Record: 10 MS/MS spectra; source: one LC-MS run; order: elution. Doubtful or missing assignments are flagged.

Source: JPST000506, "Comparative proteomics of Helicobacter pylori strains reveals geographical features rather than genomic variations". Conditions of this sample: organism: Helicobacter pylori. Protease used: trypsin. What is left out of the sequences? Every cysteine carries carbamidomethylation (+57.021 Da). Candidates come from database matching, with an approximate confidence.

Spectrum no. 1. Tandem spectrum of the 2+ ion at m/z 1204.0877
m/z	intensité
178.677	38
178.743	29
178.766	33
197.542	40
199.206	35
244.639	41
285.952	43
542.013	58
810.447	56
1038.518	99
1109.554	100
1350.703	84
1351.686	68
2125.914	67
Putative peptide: SVDM(+15.99)GFFSGIQLAGETFQSTLR
How sure: tentative
Measured neutral mass: 2406.161 Da
Annotation:
* 1038.518 = y(9)
* 1109.554 = y(10)
* 1350.703 = y(12)

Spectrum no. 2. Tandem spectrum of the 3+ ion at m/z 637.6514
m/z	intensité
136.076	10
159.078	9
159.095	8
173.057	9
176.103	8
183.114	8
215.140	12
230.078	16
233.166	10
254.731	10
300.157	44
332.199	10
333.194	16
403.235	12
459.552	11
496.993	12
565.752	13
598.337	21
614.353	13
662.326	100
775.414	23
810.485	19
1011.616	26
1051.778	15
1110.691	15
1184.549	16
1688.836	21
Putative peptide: DNASFGIFGGVAIGGNTWK
How sure: tentative
Measured neutral mass: 1909.932 Da
Annotation:
* 333.194 = y(2)
* 662.326 = y(6)
* 775.414 = y(7)
* 230.078 = b(2)
* 159.095 = imm W

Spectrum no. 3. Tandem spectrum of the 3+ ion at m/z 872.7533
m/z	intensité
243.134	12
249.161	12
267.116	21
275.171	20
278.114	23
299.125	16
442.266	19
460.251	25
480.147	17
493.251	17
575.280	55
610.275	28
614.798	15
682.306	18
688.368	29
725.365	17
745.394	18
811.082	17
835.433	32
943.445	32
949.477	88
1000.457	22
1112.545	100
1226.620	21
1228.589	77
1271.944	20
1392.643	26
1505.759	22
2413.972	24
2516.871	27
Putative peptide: MNNHLYGLGIDYLYNFIDNAQK
How sure: confident
Elemental formula: C119H174N30O35S
Share of listed intensity explained: 63%
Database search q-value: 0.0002
Measured neutral mass: 2615.238 Da
Annotation:
* 275.171 = y(2)
* 460.251 = y(4)
* 575.280 = y(5)
* 688.368 = y(6)
* 835.433 = y(7)
* 949.477 = y(8)
* 1112.545 = y(9)
* 610.275 = b(5)
* 943.445 = b(8)
* 1000.457 = b(9)
* 1228.589 = b(11)
* 614.798 = b(11)++
* 278.114 = int YN

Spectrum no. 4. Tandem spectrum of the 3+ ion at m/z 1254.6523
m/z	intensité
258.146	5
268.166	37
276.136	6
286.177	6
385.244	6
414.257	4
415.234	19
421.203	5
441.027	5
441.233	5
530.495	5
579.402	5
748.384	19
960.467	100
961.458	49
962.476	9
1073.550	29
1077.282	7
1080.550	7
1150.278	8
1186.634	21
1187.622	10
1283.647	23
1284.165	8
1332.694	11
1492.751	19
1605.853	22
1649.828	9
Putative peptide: VSVVFQSFGFVPIETPHLEYAEVLLPDASSDIQK
How sure: tentative
Measured neutral mass: 3760.935 Da
Annotation:
* 748.384 = y(7)
* 960.467 = y(9)
* 1073.550 = y(10)
* 1186.634 = y(11)
* 1332.694 = y(24)++
* 286.177 = b(3)
* 385.244 = b(4)
* 258.146 = y(2)-NH3
* 268.166 = b(3)-H2O
* 1080.550 = b(10)-H2O
* 276.136 = int FQ
* 441.233 = int PIET

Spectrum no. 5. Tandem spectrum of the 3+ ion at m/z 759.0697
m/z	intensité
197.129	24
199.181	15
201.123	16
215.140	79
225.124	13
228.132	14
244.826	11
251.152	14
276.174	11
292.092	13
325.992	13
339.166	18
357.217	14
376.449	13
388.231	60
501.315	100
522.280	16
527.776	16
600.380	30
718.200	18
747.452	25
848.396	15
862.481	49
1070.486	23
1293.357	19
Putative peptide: EINPDIIKDEVFDFVIVNR
How sure: fairly confident
Elemental formula: C104H163N25O32
Share of listed intensity explained: 61%
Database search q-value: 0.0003
Measured neutral mass: 2274.187 Da
Annotation:
* 388.231 = y(3)
* 501.315 = y(4)
* 600.380 = y(5)
* 747.452 = y(6)
* 862.481 = y(7)
* 225.124 = b(2)-H2O
* 339.166 = b(3)-H2O
* 215.140 = a(2)
* 357.217 = int IKD

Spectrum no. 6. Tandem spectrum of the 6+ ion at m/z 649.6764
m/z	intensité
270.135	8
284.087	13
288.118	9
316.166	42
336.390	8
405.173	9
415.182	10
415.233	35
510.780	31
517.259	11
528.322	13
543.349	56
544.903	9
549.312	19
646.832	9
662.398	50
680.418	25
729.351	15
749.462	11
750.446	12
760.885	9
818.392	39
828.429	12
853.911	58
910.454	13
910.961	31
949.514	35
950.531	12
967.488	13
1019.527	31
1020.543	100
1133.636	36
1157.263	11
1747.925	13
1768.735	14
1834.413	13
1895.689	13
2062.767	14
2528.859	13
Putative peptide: GLGHAILTGEALIGNEPFAVILADDLCISHDHPSVLK
How sure: fairly confident
Elemental formula: C174H278N46O53S
Share of listed intensity explained: 71%
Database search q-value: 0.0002
Measured neutral mass: 3892.015 Da
Annotation:
* 543.349 = y(5)
* 680.418 = y(6)
* 1019.527 = y(9)
* 646.832 = y(11)++
* 760.885 = y(13)++
* 818.392 = y(14)++
* 853.911 = y(15)++
* 910.454 = y(16)++
* 549.312 = b(6)
* 662.398 = b(7)
* 949.514 = b(10)
* 1020.543 = b(11)
* 510.780 = b(11)++
* 1133.636 = b(12)
* 288.118 = int TGE
* 316.166 = int PFA
* 415.182 = int LADD
* 415.233 = int PFAV
* 528.322 = int PFAVI

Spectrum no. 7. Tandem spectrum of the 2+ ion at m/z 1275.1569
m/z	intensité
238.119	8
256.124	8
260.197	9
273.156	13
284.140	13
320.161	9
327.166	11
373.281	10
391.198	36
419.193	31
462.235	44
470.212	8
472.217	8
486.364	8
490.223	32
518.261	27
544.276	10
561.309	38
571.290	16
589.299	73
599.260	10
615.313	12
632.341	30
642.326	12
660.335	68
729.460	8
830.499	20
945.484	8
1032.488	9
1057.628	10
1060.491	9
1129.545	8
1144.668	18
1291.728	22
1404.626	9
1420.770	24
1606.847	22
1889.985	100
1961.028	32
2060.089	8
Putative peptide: APTGYVAPWWEFSNITNELLLK
How sure: confident
Elemental formula: C122H177N27O33
Share of listed intensity explained: 81%
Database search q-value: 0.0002
From protein: Peptidoglycan deacetylase (pgdA, O25080)
Position in protein: 119-140
Measured neutral mass: 2548.299 Da
Annotation:
* 260.197 = y(2)
* 373.281 = y(3)
* 486.364 = y(4)
* 830.499 = y(7)
* 1057.628 = y(9)
* 1144.668 = y(10)
* 1291.728 = y(11)
* 1420.770 = y(12)
* 1606.847 = y(13)
* 1889.985 = y(15)
* 945.484 = y(15)++
* 1961.028 = y(16)
* 2060.089 = y(17)
* 327.166 = b(4)
* 589.299 = b(6)
* 660.335 = b(7)
* 1129.545 = b(10)
* 472.217 = b(5)-H2O
* 571.290 = b(6)-H2O
* 642.326 = b(7)-H2O
* 632.341 = a(7)
* 284.140 = int PW
* 320.161 = int GYV
* 391.198 = int GYVA
* 419.193 = int PTGY
* 462.235 = int FSNI
* 518.261 = int PTGYV
* 599.260 = int PWWE

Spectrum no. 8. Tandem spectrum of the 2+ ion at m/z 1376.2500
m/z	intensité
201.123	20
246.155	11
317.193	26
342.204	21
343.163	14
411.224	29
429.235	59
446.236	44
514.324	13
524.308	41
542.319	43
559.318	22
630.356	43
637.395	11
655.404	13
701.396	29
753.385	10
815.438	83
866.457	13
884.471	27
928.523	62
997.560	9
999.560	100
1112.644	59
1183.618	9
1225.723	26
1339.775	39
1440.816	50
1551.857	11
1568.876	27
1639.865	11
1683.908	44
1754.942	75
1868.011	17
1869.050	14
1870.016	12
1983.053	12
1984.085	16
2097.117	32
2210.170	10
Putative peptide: SILDIINDIADQTNLLALNAAIEAAR
How sure: confident
Elemental formula: C119H203N33O41
Share of listed intensity explained: 96%
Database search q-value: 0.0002
Measured neutral mass: 2750.485 Da
Annotation:
* 246.155 = y(2)
* 317.193 = y(3)
* 446.236 = y(4)
* 559.318 = y(5)
* 630.356 = y(6)
* 701.396 = y(7)
* 815.438 = y(8)
* 928.523 = y(9)
* 999.560 = y(10)
* 1112.644 = y(11)
* 1225.723 = y(12)
* 1339.775 = y(13)
* 1440.816 = y(14)
* 1568.876 = y(15)
* 1683.908 = y(16)
* 1754.942 = y(17)
* 1868.011 = y(18)
* 1983.053 = y(19)
* 2097.117 = y(20)
* 2210.170 = y(21)
* 201.123 = b(2)
* 429.235 = b(4)
* 542.319 = b(5)
* 655.404 = b(6)
* 884.471 = b(8)
* 997.560 = b(9)
* 1183.618 = b(11)
* 1639.865 = b(15)
* 1551.857 = y(15)-NH3
* 411.224 = b(4)-H2O
* 524.308 = b(5)-H2O
* 637.395 = b(6)-H2O
* 866.457 = b(8)-H2O
* 514.324 = a(5)
* 342.204 = int ILD
* 343.163 = int IND

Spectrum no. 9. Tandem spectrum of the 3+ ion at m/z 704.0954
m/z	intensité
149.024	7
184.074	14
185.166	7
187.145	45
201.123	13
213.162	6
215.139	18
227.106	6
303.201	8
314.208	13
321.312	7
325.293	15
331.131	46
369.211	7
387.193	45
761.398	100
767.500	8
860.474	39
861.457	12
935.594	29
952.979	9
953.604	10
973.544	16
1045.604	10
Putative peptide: TLVVQIISVLAIVGGCALGVK
How sure: fairly confident
Elemental formula: C96H172N24O26S
Share of listed intensity explained: 61%
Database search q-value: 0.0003
Measured neutral mass: 2109.264 Da
Annotation:
* 303.201 = y(3)
* 761.398 = y(8)
* 860.474 = y(9)
* 973.544 = y(10)
* 215.139 = b(2)
* 314.208 = b(3)
* 767.500 = b(7)
* 953.604 = b(9)
* 935.594 = b(9)-H2O
* 187.145 = a(2)
* 201.123 = int IS

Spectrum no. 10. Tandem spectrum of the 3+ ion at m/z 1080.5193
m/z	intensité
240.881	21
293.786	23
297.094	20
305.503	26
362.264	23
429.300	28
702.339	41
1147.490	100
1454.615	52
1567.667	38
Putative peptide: EILVAYGVDIDAVAGWLGSYGGEDSPDDISR
How sure: tentative
Measured neutral mass: 3238.536 Da
Annotation:
* 702.339 = y(6)
* 1147.490 = y(11)
* 1454.615 = y(14)
* 1567.667 = y(15)